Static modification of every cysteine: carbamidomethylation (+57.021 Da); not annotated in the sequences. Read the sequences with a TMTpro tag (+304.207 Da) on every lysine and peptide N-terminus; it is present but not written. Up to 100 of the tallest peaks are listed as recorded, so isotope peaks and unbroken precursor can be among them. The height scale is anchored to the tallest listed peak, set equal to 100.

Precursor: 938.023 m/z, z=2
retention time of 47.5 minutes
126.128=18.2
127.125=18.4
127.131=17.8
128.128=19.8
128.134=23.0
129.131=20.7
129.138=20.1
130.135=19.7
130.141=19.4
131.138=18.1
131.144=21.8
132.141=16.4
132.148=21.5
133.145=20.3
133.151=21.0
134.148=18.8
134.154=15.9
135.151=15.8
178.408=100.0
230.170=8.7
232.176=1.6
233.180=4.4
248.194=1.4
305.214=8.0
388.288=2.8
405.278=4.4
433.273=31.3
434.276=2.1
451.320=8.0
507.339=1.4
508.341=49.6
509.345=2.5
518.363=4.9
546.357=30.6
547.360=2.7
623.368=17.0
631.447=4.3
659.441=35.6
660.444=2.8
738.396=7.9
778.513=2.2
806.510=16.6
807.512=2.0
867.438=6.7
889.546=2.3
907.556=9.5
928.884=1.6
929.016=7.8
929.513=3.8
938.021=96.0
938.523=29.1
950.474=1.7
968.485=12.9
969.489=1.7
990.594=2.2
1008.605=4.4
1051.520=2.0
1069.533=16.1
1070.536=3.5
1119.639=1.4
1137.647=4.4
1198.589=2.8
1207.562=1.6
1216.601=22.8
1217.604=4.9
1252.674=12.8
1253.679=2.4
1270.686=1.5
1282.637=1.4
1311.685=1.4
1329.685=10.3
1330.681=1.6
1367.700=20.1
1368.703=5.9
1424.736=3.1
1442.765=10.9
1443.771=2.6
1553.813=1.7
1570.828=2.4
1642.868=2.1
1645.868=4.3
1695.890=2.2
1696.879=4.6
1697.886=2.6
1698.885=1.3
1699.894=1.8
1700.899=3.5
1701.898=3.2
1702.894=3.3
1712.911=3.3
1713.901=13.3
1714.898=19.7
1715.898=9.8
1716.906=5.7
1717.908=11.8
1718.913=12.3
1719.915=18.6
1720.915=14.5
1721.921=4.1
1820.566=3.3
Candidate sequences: {"QLIFTTEDN[Deamidated]GK": "99%"}
Modifications: deamidation on N9; Calculated mass: 1874.0282 Da; Source protein: Translin-associated protein X (TSNAX, Q99598); Order taken from the database: none
Peak annotations:
126.128 tag reporter
127.125 tag reporter
127.131 tag reporter
128.128 tag reporter
128.134 tag reporter
129.131 tag reporter
129.138 tag reporter
130.135 tag reporter
130.141 tag reporter
131.138 tag reporter
131.144 tag reporter
132.141 tag reporter
132.148 tag reporter
133.145 tag reporter
133.151 tag reporter
134.148 tag reporter
134.154 tag reporter
135.151 tag reporter
305.214 cleaved tag
405.278 a1+
433.273 b1+
434.276 b1+ isotope
451.320 y1+
508.341 y2+
509.345 y2+ isotope
518.363 a2+
546.357 b2+
547.360 b2+ isotope
623.368 y3+
631.447 a3+
659.441 b3+
660.444 b3+ isotope
738.396 y4+
778.513 a4+
806.510 b4+
807.512 b4+ isotope
867.438 y5+
889.546 b5-H2O+
907.556 b5+
929.016 parent-H2O++
929.513 parent-H2O++ isotope
938.021 parent++
938.523 parent++ isotope
950.474 y6-H2O+
968.485 y6+
969.489 y6+ isotope
990.594 b6-H2O+
1008.605 b6+
1051.520 y7-H2O+
1069.533 y7+
1070.536 y7+ isotope
1119.639 b7-H2O+
1137.647 b7+
1198.589 y8-H2O+
1216.601 y8+
1217.604 y8+ isotope
1252.674 b8+
1253.679 b8+ isotope
1311.685 y9-H2O+
1329.685 y9+
1330.681 y9+ isotope
1367.700 b9+
1368.703 b9+ isotope
1442.765 y10+
1443.771 y10+ isotope

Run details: The sample was taken from Homo sapiens. The sample: strain: HCT116; material: cell lysate; extract: soluble fraction after 48-58 °C heat gradient; multiplexed treatments: water control, O-acetyl-ADP-ribose, ADP-ribose, nicotinamide, NAD, AMP (1 mM each). The proteins underwent trypsin digestion. Instrument = Orbitrap Fusion Lumos; fragmentation = HCD.